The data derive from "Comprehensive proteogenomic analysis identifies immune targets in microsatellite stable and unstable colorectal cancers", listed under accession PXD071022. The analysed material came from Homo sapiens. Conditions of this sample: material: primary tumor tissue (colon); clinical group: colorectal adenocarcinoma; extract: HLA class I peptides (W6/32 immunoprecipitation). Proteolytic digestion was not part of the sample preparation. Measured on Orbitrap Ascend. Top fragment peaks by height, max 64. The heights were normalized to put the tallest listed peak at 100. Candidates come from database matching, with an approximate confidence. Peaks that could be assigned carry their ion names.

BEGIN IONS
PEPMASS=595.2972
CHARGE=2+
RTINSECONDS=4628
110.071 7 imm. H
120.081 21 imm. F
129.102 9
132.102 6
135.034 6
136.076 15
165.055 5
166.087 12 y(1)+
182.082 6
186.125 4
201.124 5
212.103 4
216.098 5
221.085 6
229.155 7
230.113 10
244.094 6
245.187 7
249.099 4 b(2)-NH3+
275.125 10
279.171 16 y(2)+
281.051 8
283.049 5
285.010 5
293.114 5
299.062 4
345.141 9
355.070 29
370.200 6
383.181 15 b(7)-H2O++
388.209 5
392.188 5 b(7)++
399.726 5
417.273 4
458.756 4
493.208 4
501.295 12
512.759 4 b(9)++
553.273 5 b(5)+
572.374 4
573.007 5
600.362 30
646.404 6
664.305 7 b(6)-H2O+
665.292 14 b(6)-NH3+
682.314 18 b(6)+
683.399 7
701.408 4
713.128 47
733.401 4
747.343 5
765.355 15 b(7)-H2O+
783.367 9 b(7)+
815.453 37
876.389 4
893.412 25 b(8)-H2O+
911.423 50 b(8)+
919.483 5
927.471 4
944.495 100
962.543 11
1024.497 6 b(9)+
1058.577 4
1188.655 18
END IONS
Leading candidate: QHSSLETQLF
Confidence in the match: 99%
Formula: C52H80N14O18
Error: +2.0 ppm
Explained intensity: 31%
Cleavages seen: 5 of 9
Organism: Homo sapiens
Residues whose order the peaks leave open: Q1-L5
Probable second peptide in the scan: HHLLVTNELL, charge 2, m/z 594.84; its peaks: y(1)+ 132.102, y(2)+ 245.187, b(2)+ 275.125, b(3)+ 388.209, b(4)+ 501.295, b(5)+ 600.362, b(6)+ 701.408, b(7)+ 815.453, b(8)+ 944.495